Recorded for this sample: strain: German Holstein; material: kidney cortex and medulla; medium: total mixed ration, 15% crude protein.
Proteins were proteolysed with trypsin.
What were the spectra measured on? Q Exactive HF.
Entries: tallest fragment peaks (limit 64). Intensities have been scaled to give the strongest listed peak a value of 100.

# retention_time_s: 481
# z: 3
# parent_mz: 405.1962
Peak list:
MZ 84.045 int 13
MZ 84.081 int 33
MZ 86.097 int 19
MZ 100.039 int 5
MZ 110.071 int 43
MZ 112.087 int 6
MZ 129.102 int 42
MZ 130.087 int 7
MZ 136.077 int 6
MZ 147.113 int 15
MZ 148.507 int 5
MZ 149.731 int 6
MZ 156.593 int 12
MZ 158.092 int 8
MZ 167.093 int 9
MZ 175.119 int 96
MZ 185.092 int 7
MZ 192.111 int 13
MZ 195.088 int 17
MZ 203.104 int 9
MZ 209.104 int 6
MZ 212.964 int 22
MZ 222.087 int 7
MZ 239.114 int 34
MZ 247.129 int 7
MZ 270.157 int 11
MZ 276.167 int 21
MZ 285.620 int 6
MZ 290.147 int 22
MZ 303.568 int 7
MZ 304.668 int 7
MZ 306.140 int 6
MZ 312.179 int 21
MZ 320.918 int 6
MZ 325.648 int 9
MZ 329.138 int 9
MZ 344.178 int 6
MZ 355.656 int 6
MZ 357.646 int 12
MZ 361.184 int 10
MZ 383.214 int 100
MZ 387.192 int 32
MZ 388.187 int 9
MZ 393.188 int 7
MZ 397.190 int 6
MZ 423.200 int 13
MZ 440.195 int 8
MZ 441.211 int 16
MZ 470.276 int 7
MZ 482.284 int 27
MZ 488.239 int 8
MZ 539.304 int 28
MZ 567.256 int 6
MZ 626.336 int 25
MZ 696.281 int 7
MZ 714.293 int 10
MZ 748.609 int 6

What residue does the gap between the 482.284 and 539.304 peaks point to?
gap=57.020; residue=glycine (G); residue mass=57.021

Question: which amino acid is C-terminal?
Arginine (R).

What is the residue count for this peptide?
Its length is 11 residues.

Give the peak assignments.
y1 +R	175.119
y2 +H	312.179
y2(2+)	156.593
y3 +A	383.214
y3(2+)	192.111
y4 +V	482.284
y5 +G	539.304
y5(2+)	270.157
y6 +S	626.336
y7(2+) +M(+15.99)	387.192
y9(2+) +TT	488.239
b2 +TH	239.114
b4 +TT	441.211
y1-NH3	158.092
y6-H2O(2+)	304.668
b4-H2O	423.200
b5-H2O(2+)	285.620
b6-H2O(2+)	329.138
b7-H2O	714.293
b7-H2O(2+)	357.646
int. TT-H2O	185.092
int. TT	203.104
int. AH	209.104
Imm-H	110.071
Imm-R-NH3	112.087

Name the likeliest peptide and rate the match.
{"THTTM(+15.99)SGVAHR": "99%"}

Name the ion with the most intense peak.
Assignment for m/z 383.214: y3, i.e. the last 3 residues (AHR), charge 1+.